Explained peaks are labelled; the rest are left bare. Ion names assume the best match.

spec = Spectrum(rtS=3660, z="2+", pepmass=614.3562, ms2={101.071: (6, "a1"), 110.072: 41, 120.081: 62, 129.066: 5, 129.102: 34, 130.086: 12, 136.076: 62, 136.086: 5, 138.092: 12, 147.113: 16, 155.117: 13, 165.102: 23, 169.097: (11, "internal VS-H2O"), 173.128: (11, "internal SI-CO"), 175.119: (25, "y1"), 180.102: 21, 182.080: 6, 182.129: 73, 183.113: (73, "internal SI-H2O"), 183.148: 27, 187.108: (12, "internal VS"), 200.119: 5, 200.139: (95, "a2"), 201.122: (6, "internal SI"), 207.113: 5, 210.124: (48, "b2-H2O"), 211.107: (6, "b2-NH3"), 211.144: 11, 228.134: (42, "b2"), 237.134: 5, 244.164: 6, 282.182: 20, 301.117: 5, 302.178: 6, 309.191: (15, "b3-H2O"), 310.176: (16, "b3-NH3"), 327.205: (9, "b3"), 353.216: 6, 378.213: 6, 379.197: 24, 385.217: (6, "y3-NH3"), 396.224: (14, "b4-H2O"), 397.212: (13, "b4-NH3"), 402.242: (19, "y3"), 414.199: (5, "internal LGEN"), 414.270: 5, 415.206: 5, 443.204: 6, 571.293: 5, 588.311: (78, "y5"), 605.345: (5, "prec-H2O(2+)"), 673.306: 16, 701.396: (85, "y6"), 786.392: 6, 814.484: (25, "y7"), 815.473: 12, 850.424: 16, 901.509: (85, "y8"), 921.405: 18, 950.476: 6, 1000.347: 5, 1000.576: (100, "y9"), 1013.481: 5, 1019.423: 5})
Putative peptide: QVVSILGENIR
Probability correct: 99%
Mods: none
Chemical formula: C53H94N16O17
Error: -0.4 ppm
Share of listed intensity explained: 57%
Bond coverage: 7 of 10
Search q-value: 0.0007
Protein match: Elongation factor Ts, chloroplastic (tsf, Q9TK50)
Position in protein: 179-189
Species: Phaeodactylum tricornutum
Residues the ladder does not order: Q1-V2, G7-E8, N9-I10

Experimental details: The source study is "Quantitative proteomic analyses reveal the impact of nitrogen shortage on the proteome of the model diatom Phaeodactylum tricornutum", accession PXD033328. Material from Phaeodactylum tricornutum was analysed. Conditions of this sample: strain: Pt1 CCMP2561; material: cells; time: 7 days. The protein sample was treated with trypsin for digestion. Instrument: Q Exactive HF; fragmentation: HCD.